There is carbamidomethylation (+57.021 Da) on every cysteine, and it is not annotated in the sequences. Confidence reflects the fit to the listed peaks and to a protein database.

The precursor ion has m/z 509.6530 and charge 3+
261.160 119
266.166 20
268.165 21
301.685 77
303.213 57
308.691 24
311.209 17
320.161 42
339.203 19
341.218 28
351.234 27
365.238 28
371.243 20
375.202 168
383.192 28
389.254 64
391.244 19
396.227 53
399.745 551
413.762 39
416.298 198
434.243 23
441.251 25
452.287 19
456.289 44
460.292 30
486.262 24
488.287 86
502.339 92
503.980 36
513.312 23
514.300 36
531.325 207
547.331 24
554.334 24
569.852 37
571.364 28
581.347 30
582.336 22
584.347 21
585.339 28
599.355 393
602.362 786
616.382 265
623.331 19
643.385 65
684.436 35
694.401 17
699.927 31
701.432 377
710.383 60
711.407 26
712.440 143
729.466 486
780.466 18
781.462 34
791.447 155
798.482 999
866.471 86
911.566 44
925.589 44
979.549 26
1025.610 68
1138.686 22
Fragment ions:
303.21	y_2 +KR
416.30	y_3 +L
531.33	y_4 +D
266.17	y_4 2+
602.36	y_5 +A
301.69	y_5 2+
701.43	y_6 +V
798.48	y_7 +P
399.75	y_7 2+
911.57	y_8 +L
456.29	y_8 2+
1025.61	y_9 +N
513.31	y_9 2+
1138.69	y_10 +L
569.85	y_10 2+
643.39	y_11 2+ +F
699.93	y_12 2+ +L
389.25	b_3 +KLF
502.34	b_4 +L
616.38	b_5 +N
308.69	b_5 2+
729.47	b_6 +L
365.24	b_6 2+
413.76	b_7 2+ +P
925.59	b_8 +V
514.30	y_4-NH3
584.35	y_5-H2O
585.34	y_5-NH3
780.47	y_7-H2O
781.46	y_7-NH3
371.24	b_3-H2O
599.36	b_5-NH3
712.44	b_6-NH3
503.98	precursor-NH3 3+
261.16	internal-LF
268.17	internal-PVA
341.22	internal-LNL
375.20	internal-FLN
383.19	internal-PVAD
488.29	internal-LFLN
Potential peptides: {"KLFLNLPVADLKR": "secure, 99%"}
Modified residues: none
Elemental formula: C72H123N19O17
Calculated mass: 1525.9344 Da
Error: +1.8 ppm
Another precursor seems to contribute: NIPFIGVMK (2+), giving y_4 434.24, y_5 547.33, y_6 694.40, y_7 791.45

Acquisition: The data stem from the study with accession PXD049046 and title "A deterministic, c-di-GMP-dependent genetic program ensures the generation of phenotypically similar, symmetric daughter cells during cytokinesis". Organism: Myxococcus xanthus. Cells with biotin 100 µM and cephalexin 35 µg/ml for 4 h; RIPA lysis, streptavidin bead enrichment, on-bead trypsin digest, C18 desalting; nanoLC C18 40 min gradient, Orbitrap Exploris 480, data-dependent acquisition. Cleaved with trypsin. These are HCD spectra acquired on Orbitrap Exploris 480.